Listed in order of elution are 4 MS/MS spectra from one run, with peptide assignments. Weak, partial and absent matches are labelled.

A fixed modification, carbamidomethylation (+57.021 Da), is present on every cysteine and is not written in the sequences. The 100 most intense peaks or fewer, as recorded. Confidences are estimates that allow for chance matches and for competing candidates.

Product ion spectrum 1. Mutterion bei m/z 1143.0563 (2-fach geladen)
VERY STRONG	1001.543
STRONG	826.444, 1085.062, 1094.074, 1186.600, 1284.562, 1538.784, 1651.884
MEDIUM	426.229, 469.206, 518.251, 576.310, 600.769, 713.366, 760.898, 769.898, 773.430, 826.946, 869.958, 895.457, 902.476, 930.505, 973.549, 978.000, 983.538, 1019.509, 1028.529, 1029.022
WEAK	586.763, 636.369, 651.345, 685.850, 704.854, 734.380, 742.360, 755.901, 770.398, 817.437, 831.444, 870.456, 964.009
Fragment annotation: 1284.56 = y12+ | 426.23 = b4+ | 636.37 = b6+ +PL | 773.43 = b7+ +H | 902.48 = b8+ +E | 1001.54 = b9+ +V | 518.25 = y5-H2O+ | 831.44 = y8-H3PO4+ | 1186.60 = y12-H3PO4+ | 983.54 = b9-H2O+ | 713.37 = b14-H3PO4++ | 1538.78 = b15-H3PO4+ | 769.90 = b15-H3PO4++ | 1651.88 = b16-H3PO4+ | 826.44 = b16-H3PO4++ | 869.96 = b17-H3PO4++ | 978.00 = b19-H3PO4++ | 1028.53 = b20-H3PO4++ | 973.55 = a9+ | 1094.07 = parent-H3PO4++ | 576.31 = internal PLHEV | 770.40 = b15-H3PO4++ 13C | 826.95 = b16-H3PO4++ 13C | 870.46 = b17-H3PO4++ 13C
Leading candidate: APEKPLHEVPSGNS(+79.97)LLSSETI, 0.65 / APEKPLHEVPS(+79.97)GNSLLSSETI, 0.30
The site of the modification is ambiguous.

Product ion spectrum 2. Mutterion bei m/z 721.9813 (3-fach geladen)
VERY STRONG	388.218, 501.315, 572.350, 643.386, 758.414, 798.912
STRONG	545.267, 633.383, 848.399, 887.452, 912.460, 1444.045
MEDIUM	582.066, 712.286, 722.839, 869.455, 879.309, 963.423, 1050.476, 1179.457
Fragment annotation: 501.32 = y5+ | 572.35 = y6+ +A | 643.39 = y7+ +A | 758.41 = y8+ +D | 887.45 = y9+ +E | 545.27 = b5+ | 869.46 = y9-H2O+ | 963.42 = b9-H3PO4+
Leading candidate: TMALQYGS(+79.97)ESEEDAALAAAR, 0.50 / TMALQYGSES(+79.97)EEDAALAAAR, 0.30 / TMALQY(+79.97)GSESEEDAALAAAR, 0.05 / none of these, 0.15
The site of the modification is ambiguous.

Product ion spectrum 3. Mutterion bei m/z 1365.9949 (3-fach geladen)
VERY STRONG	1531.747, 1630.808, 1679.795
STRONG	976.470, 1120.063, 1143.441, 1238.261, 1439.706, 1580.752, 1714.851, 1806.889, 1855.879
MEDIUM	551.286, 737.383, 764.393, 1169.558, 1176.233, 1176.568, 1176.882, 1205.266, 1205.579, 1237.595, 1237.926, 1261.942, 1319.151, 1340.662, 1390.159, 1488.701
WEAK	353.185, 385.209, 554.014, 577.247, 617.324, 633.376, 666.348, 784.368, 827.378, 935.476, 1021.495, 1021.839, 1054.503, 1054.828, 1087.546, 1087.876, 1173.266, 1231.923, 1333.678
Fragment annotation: 617.32 = y5+ | 764.39 = y6+ +F | 976.47 = y8+ +PD | 827.38 = y14++ | 1169.56 = y21++ | 1488.70 = y27++ | 1580.75 = y29++ +PS | 1679.80 = y31++ +PT | 1855.88 = y35++ | 385.21 = b4+ | 666.35 = b7+ +PSP | 737.38 = b8+ +A | 935.48 = b10+ +PT | 1340.66 = y25-H3PO4++ | 1439.71 = y27-H3PO4++ | 1531.75 = y29-H3PO4++ | 1630.81 = y31-H3PO4++ | 1714.85 = y33-H3PO4++ | 1806.89 = y35-H3PO4++ | 551.29 = b6-H2O+
Leading candidate: LAEAPSPAPTPSPTPVEDLGPQTSTSPGRLS(+79.97)PDFAEELR with an M+1 precursor, 0.50 / LAEAPSPAPTPSPTPVEDLGPQTSTS(+79.97)PGRLSPDFAEELR with an M+1 precursor, 0.35 / none of these, 0.15
The site of the modification is ambiguous.

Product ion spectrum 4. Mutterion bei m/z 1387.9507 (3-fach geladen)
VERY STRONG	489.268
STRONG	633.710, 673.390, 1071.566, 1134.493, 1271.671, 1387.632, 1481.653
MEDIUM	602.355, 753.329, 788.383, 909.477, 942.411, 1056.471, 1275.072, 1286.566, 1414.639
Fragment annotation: 489.27 = y5+ | 602.36 = y6+ +L | 673.39 = y7+ +A | 942.41 = b7+ | 1056.47 = b8+ +N | 1286.57 = b10+ +TE | 1414.64 = b11+ +K | 1071.57 = y11-H3PO4+ | 1271.67 = y13-H3PO4+
Leading candidate: FHINWEDNTEKLEDAESS(+79.97)NPNLQSLLS(+79.97)TDALPSASK with an M+1 precursor, 0.30 / FHINWEDNTEKLEDAES(+79.97)SNPNLQSLLS(+79.97)TDALPSASK with an M+1 precursor, 0.25 / FHINWEDNTEKLEDAESS(+79.97)NPNLQSLLST(+79.97)DALPSASK with an M+1 precursor, 0.05 / FHINWEDNTEKLEDAES(+79.97)SNPNLQSLLST(+79.97)DALPSASK with an M+1 precursor, 0.05 / none of these, 0.35
The site of the modification is ambiguous.

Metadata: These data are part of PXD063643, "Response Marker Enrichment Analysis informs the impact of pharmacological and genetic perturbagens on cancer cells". The sample was taken from Homo sapiens. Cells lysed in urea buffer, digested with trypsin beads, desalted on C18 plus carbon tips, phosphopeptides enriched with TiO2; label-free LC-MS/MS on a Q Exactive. Conditions of this sample: strain: MV4-11; material: acute myeloid leukaemia cell line cells; health: acute myeloid leukaemia; extract: phosphopeptide enrichment (TiO2). Digest: trypsin. The instrument used was Q Exactive.